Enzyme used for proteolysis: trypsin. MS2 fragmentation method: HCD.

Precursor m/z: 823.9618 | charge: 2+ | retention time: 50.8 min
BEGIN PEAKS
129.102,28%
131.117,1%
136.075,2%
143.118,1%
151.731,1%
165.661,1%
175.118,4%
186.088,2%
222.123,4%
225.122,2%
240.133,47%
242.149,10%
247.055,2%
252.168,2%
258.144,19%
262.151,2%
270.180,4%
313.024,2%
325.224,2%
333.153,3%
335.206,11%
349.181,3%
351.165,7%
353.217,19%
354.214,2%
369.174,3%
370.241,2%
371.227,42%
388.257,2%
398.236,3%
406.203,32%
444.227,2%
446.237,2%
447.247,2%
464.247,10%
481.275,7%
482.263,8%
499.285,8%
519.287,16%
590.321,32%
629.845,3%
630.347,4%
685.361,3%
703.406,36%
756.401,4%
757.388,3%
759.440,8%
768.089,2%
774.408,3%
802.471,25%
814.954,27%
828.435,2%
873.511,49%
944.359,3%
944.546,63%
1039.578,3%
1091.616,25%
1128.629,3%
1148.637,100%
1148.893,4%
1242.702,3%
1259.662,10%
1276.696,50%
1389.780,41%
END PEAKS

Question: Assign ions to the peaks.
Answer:
| m/z | ion |
|---|---|
| 175.118 | y1 |
| 262.151 | y2 |
| 349.181 | y3 |
| 406.203 | y4 |
| 519.287 | y5 |
| 590.321 | y6 |
| 703.406 | y7 |
| 802.471 | y8 |
| 873.511 | y9 |
| 944.546 | y10 |
| 1091.616 | y11 |
| 1148.637 | y12 |
| 1276.696 | y13 |
| 1389.780 | y14 |
| 759.440 | y15²⁺ |
| 258.144 | b2 |
| 371.227 | b3 |
| 499.285 | b4 |
| 774.408 | b7 |
| 1128.629 | b11 |
| 1259.662 | y13-NH3 |
| 629.845 | y13-H2O²⁺ |
| 240.133 | b2-H2O |
| 353.217 | b3-H2O |
| 481.275 | b4-H2O |
| 482.263 | b4-NH3 |
| 685.361 | b6-H2O |
| 756.401 | b7-H2O |
| 757.388 | b7-NH3 |
| 464.247 | b9-NH3²⁺ |
| 1039.578 | b10-H2O |
| 814.954 | precursor-H2O²⁺ |
| 186.088 | int. QG |
| 242.149 | int. LQ |
| 333.153 | int. QGF |
| 370.241 | int. KLQ |
| 446.237 | int. LQGF |
| 630.347 | y13-H2O²⁺+i |

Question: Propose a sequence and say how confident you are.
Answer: EKLQGFAAVLAIGSSR
Match confidence: 0.99

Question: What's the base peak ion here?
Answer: Identity of m/z 1148.637: y12 - the last 12 residues (GFAAVLAIGSSR), charge 1+.

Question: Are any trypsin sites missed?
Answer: 1, C-terminal to K2.